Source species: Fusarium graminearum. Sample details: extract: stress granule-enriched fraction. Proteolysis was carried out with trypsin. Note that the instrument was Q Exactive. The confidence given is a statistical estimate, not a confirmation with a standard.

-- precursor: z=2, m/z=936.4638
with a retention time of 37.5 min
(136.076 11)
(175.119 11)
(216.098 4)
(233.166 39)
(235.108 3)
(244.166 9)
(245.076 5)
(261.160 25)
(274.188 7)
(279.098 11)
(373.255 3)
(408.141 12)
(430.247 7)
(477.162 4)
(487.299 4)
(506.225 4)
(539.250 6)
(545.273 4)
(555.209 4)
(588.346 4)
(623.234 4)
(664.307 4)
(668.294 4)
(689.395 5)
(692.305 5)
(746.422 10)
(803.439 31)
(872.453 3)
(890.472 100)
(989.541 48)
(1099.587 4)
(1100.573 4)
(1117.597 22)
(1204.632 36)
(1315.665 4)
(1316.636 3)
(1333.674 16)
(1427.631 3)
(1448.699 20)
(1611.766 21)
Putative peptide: FIYDESQVSGGTTNVVR
Posterior probability: 99%
Modified residues: none
Elemental formula: C81H126N22O29
Precursor error: +3.7 ppm
Explained intensity: 90%
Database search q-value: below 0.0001
Protein match: Negative acting factor (FUG_LOCUS431747, A0A4V6JA31)
Residues: 251-267
Observed mass: 1870.913 Da
Residues the ladder does not order: F1-I2
Peak labels: y9 890.472, y10 989.541, a2 233.166, y12 1204.632, y8 803.439, b2 261.160, y11 1117.597, y15 1611.766, y14 1448.699, y13 1333.674, int. YDE 408.141, int. YD 279.098, y1 175.119, imm Y 136.076, y7 746.422, y2 274.188, b4 539.250, int. DE 245.076, y6 689.395, b5 668.294, y4 487.299, y5 588.346, y11-NH3 1100.573, int. SQ 216.098, y11-H2O 1099.587, y13-H2O 1315.665, y3 373.255, y13-NH3 1316.636, y9-H2O 872.453